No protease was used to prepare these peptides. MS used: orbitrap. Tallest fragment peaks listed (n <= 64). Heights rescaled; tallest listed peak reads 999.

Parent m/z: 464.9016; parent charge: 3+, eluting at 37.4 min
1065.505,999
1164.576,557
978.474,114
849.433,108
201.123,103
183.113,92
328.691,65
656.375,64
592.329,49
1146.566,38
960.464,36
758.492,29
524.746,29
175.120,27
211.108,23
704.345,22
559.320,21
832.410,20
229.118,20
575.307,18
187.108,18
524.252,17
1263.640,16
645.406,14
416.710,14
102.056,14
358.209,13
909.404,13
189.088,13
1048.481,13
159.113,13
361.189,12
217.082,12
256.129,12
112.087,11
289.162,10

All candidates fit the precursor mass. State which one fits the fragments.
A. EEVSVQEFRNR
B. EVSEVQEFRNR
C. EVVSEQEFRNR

Option C, EVVSEQEFRNR. How many b and y ions match? 6 for A, 8 for B and 10 for C.

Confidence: firm
Matched peaks: y8 1065.505, y9 1164.576, y7 978.474, y6 849.433, a2 201.123, y4 592.329, y9-H2O 1146.566, y7-H2O 960.464, y8-NH3++ 524.746, y1 175.120, b2-H2O 211.108, y5-NH3 704.345, y6-NH3 832.410, b2 229.118, y4-NH3 575.307, int VS 187.108, y8-H2O++ 524.252, y10 1263.640, y6-NH3++ 416.710, a1 102.056, int SE-CO 189.088, y8-NH3 1048.481, int VS-CO 159.113, y5++ 361.189, int SE 217.082, imm. R-NH3 112.087, y2 289.162